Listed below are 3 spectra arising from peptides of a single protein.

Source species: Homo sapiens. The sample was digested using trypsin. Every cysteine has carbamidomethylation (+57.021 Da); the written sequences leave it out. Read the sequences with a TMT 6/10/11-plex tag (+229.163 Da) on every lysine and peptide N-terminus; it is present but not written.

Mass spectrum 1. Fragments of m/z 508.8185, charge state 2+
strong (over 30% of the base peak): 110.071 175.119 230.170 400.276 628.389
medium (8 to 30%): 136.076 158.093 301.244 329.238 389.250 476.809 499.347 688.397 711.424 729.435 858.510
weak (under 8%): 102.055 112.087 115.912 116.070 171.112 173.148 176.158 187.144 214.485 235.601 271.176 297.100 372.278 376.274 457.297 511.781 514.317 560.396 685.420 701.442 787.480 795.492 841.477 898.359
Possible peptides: {"VAVETLR": 0.98}
What each peak is:
102.06  immonium E
112.09  immonium R-17
158.09  y1-17
171.11  internal-AV
175.12  y1
230.17  cleaved tag
271.18  y2-17
301.24  a1
329.24  b1
372.28  a2
389.25  y3
400.28  b2
499.35  b3
628.39  b4
688.40  y6
701.44  a5
711.42  b5-18
729.44  b5

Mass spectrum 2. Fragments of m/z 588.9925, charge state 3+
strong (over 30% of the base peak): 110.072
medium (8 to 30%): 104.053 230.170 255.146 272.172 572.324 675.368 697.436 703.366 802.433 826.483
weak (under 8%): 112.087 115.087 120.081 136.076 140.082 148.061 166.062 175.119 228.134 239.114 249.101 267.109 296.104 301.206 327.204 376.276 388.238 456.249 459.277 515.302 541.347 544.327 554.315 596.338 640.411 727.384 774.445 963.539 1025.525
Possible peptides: {"ASPSMVHEGVAVVPR": 0.99}
What each peak is:
104.05  immonium M
110.07  immonium H
112.09  immonium R-17
175.12  y1
228.13  internal-GVA
230.17  cleaved tag
239.11  internal-HE-28
255.15  y2-17
267.11  internal-HE
272.17  y2
301.21  b1
327.20  internal-GVAV
388.24  b2
541.35  y5
544.33  a4
554.32  b4-18
572.32  b4
640.41  y6
675.37  a5
697.44  y7
703.37  b5
802.43  b6
826.48  y8
963.54  y9

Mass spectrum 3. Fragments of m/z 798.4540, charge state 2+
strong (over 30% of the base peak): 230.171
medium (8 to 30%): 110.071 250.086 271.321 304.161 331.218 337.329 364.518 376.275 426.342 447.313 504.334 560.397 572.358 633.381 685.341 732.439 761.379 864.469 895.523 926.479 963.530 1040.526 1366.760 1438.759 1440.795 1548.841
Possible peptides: {"TLQEYVEQK": 0.99}
What each peak is:
230.17  cleaved tag
331.22  b1
376.28  y1
504.33  y2
572.36  b3
633.38  y3
732.44  y4
864.47  b5
895.52  y5
963.53  b6

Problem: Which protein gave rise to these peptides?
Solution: Serine/threonine-protein kinase/endoribonuclease IRE1 (ERN1, O75460).

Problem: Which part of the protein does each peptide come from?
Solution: VAVETLR (245-251), ASPSMVHEGVAVVPR (295-309), TLQEYVEQK (648-656).

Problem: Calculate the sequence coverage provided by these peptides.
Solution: That is 31 of 977 residues, so 3%.